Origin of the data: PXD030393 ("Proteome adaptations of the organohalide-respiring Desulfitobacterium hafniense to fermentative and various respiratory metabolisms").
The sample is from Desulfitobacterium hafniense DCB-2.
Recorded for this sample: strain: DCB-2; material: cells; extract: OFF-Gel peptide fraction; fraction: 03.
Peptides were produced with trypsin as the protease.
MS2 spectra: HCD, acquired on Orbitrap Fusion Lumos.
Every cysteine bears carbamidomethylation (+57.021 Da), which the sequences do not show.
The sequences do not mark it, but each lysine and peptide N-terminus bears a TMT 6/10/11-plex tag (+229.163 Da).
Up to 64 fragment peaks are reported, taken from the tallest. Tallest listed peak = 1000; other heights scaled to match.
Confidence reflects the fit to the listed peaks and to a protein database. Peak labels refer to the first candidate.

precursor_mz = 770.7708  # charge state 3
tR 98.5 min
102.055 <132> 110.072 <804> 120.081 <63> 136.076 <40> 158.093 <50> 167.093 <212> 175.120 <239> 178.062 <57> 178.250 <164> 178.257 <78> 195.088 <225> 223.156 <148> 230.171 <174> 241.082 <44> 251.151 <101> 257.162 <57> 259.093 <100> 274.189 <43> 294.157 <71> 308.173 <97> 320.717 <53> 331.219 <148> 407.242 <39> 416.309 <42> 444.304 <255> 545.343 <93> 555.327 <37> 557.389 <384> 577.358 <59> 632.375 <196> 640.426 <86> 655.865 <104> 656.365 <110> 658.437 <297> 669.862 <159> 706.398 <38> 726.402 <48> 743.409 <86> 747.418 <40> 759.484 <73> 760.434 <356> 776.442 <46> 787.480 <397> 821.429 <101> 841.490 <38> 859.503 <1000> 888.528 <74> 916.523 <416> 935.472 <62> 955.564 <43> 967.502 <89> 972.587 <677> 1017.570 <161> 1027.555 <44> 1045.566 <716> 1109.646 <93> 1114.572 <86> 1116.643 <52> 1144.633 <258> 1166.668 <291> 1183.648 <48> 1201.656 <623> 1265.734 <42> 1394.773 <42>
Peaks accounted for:
175.12  y1 +R
274.19  y2 +V
545.34  y5 +GTI
632.38  y6 +S
760.43  y7 +Q
859.50  y8 +V
972.59  y9 +I
1109.65  y10 +H
555.33  y10++
1166.67  y11 +G
1265.73  y12 +V
1394.77  y13 +E
331.22  b1 +T
444.30  b2 +L
557.39  b3 +L
658.44  b4 +T
787.48  b5 +E
916.52  b6 +E
1045.57  b7 +E
1144.63  b8 +V
1201.66  b9 +G
669.86  b10++ +H
726.40  b11++ +I
158.09  y1-NH3
257.16  y2-NH3
743.41  y7-NH3
841.49  y8-H2O
955.56  y9-NH3
640.43  b4-H2O
1027.56  b7-H2O
1183.65  b9-H2O
416.31  a2
759.48  a5
888.53  a6
1017.57  a7
1116.64  a8
167.09  GH-CO internal
195.09  GH internal
223.16  HI-CO internal
241.08  EE-H2O internal
251.15  HI internal
259.09  EE internal
294.16  VGH internal
308.17  GHI internal
407.24  VGHI internal
102.06  imm E
110.07  imm H
230.17  intact tag
Best candidate: TLLTEEEVGHIVQSGTIVR
Confidence: 99%
Chemical formula: C98[13C]4H173N26[15N]O33
Calculated mass: 2309.2794 Da
Share of listed intensity explained: 89%
Backbone bonds with an ion: 16 of 18
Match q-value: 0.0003
Protein's organism: Desulfitobacterium hafniense